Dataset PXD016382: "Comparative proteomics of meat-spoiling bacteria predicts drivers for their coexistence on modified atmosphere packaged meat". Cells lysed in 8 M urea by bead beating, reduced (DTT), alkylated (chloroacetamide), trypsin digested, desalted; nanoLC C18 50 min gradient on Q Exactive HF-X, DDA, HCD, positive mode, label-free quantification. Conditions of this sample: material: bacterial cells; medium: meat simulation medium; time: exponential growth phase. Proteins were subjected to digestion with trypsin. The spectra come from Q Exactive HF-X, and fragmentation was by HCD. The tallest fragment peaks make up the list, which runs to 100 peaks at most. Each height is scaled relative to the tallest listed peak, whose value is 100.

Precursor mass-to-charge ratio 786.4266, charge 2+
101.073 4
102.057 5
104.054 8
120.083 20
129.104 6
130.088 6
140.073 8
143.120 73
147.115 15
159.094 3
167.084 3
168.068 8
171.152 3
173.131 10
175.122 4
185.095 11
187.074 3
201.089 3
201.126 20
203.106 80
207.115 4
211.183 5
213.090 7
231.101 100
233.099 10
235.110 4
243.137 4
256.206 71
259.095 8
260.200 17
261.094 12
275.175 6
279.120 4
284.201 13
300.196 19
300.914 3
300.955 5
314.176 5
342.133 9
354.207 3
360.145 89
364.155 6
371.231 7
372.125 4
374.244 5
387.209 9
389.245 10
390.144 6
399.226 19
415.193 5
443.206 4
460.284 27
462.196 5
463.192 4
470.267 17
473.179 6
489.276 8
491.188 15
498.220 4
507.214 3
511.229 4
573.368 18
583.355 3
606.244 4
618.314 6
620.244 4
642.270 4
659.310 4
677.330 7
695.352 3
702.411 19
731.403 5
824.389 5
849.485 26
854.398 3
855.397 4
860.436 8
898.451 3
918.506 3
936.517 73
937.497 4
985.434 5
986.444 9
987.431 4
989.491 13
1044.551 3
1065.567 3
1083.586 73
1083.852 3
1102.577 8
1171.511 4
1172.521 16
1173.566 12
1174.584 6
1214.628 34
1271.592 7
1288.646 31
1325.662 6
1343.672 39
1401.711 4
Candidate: (+57.02)-LIDALEELEDVQK
Match probability: 85%
Other candidates: other [15%]
Modified residues: carbamidomethylation on the N-terminus; Chemical formula: C68H114N16O26; Theoretical neutral mass: 1570.8090 Da; Share of listed intensity explained: 36%; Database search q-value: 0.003; Measured neutral mass: 1570.839 Da
Matched peaks: b8-H2O at 936.517, b9 at 1083.586, a1 at 143.120, a2 at 256.206, y11 at 1288.646, b3 at 399.226, b4 at 470.267, y1 at 147.115, b2 at 284.201, y8 at 989.491, y9 at 1102.577, y7 at 860.436, y4 at 489.276, a3 at 371.231, y1-H2O at 129.104, y1-NH3 at 130.088, y5 at 618.314, y2 at 275.175, y6 at 731.403, int ALE at 314.176, E immonium at 102.057, y3 at 374.244, Q immonium at 101.073, y12 at 1401.711, b9-H2O at 1065.567, b5 at 583.355